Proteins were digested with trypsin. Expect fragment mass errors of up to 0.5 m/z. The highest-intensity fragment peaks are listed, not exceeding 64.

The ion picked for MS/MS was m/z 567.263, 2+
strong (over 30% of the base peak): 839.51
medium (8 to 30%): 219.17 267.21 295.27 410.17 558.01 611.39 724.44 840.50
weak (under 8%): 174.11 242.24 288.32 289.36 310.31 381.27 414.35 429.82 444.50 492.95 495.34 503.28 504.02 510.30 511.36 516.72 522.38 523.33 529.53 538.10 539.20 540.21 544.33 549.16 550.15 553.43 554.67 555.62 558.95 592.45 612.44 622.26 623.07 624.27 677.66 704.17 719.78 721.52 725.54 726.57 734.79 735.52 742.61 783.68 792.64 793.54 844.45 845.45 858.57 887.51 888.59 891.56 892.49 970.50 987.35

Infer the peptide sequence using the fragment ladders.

Neutral precursor mass: 1132.511 Da, from m/z 567.263 at charge 2+.

From a start of water plus a proton (19.018), the y ions read from the C-terminal end:
y2 310.31: +291.29 = maybe K/Q + Y; order not shown
y3 381.27: +70.96 = A
y4 510.30: +129.03 = E
y5 611.39: +101.09 = T
y6 724.44: +113.05 = L/I
y7 839.51: +115.07 = D
y8 970.50: +130.99 = M
MH+ exceeds the last y ion by 163.02, corresponding to Y

b series read N-terminus first; origin at a proton (1.007):
b2 295.27: +294.26 = maybe F + F, or F + M(+15.99), or M + Y, or M(+15.99) + M(+15.99); order not shown
b3 410.17: +114.90 = D
b4 523.33: +113.16 = L/I
b5 624.27: +100.94 = T

These singly charged ions give only part of the sequence: YMDLTEA{291.29}. Mass does not tell L from I, so L stands for either.

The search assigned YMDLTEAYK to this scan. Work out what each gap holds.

Gap 291.29 -> YK (291.158)
Its calculated mass is 1132.511 Da, and the precursor gives 1132.511.

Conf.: 99%
Fragment matches: 267.21 a2, 295.27 b2, 310.31 y2, 381.27 y3, 410.17 b3, 510.30 y4, 523.33 b4, 558.01 precursor-H2O(2+), 611.39 y5, 612.44 y5 isotope, 624.27 b5, 724.44 y6, 725.54 y6 isotope, 839.51 y7, 840.50 y7 isotope, 970.50 y8